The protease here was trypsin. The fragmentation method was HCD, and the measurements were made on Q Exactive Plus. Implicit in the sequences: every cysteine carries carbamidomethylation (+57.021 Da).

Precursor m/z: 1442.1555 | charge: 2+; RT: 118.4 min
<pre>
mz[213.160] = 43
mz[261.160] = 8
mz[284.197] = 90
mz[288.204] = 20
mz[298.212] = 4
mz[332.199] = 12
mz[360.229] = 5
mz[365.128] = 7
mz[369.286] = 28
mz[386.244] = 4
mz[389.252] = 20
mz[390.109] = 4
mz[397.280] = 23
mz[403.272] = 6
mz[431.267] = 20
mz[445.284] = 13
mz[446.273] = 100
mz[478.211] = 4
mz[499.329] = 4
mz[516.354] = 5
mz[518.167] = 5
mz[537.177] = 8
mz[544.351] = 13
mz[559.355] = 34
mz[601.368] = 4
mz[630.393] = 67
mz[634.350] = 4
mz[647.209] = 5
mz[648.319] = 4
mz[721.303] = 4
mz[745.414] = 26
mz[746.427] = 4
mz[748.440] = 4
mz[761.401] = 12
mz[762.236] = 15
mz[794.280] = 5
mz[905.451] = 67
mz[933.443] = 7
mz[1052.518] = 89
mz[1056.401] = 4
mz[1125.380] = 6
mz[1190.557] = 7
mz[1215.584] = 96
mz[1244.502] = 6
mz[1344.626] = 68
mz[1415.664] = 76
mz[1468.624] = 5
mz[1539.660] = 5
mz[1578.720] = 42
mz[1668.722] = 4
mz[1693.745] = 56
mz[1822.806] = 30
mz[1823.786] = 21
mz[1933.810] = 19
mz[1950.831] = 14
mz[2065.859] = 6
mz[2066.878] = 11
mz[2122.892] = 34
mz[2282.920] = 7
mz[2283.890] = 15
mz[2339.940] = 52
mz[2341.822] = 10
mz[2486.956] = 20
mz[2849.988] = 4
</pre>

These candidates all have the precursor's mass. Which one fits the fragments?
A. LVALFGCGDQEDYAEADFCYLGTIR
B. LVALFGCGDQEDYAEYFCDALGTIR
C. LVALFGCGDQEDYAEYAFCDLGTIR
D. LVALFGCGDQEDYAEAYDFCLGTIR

Choice B (LVALFGCGDQEDYAEYFCDALGTIR).

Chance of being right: 0.99
What each peak is: 288.204 = y(2), 389.252 = y(3), 446.273 = y(4), 559.355 = y(5), 630.393 = y(6), 745.414 = y(7), 905.451 = y(8), 1052.518 = y(9), 1215.584 = y(10), 1344.626 = y(11), 1415.664 = y(12), 1578.720 = y(13), 1693.745 = y(14), 1822.806 = y(15), 1950.831 = y(16), 2065.859 = y(17), 2122.892 = y(18), 2282.920 = y(19), 2339.940 = y(20), 213.160 = b(2), 284.197 = b(3), 397.280 = b(4), 544.351 = b(5), 601.368 = b(6), 761.401 = b(7), 933.443 = b(9), 1190.557 = b(11), 1468.624 = b(13), 1539.660 = b(14), 1668.722 = b(15), 1933.810 = y(16)-NH3, 369.286 = a(4), 516.354 = a(5), 261.160 = int. LF, 365.128 = int. FGC, 390.109 = int. GCGD, 431.267 = int. VALF, 478.211 = int. LFGC, 2066.878 = y(17) iso1